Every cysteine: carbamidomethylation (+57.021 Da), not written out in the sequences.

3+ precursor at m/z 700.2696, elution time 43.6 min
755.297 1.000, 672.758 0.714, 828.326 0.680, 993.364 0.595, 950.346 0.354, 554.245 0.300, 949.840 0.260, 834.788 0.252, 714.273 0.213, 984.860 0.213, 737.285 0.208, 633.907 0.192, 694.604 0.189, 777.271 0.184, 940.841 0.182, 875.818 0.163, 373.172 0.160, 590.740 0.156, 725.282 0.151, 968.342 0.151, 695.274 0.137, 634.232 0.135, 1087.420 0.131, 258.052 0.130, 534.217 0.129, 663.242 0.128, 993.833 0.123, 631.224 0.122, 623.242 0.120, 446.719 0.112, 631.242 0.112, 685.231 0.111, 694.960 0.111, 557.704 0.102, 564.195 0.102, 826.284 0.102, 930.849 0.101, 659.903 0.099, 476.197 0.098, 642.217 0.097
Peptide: ISMVDGQPCCVNCYEDK with an aluminium ion in place of three protons (+23.958 Da); the site is not settled
Est. probability: 0.90
Precursor neutral mass: 2097.787 Da
Ions assigned:
755.297 1.000 [b7], 672.758 0.714 [y10++], 828.326 0.680 [y6], 993.364 0.595 [y16++], 950.346 0.354 [y15++ 13C], 554.245 0.300 [y4], 949.840 0.260 [y15++], 834.788 0.252 [y13++], 714.273 0.213 [y5], 984.860 0.213 [y16-NH3++], 737.285 0.208 [b7-H2O], 633.907 0.192 [?], 694.604 0.189 [prec-NH3+++], 777.271 0.184 [?], 940.841 0.182 [y15-H2O++], 875.818 0.163 [y14-NH3++], 373.172 0.160 [y3-H2O], 590.740 0.156 [?], 725.282 0.151 [?], 968.342 0.151 [?], 695.274 0.137 [?], 634.232 0.135 [?], 1087.420 0.131 [y8], 258.052 0.130 [?], 534.217 0.129 [?], 663.242 0.128 [?], 993.833 0.123 [?], 631.224 0.122 [?], 623.242 0.120 [?], 446.719 0.112 [?], 631.242 0.112 [?], 685.231 0.111 [?], 694.960 0.111 [?], 557.704 0.102 [?], 564.195 0.102 [?], 826.284 0.102 [y13-NH3++], 930.849 0.101 [?], 659.903 0.099 [?], 476.197 0.098 [?], 642.217 0.097 [?]

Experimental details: The sample was prepared from Adineta vaga. Experimental condition: material: whole animal soluble protein extract. enzyme=trypsin. Mass spectrometer used: timsTOF Pro.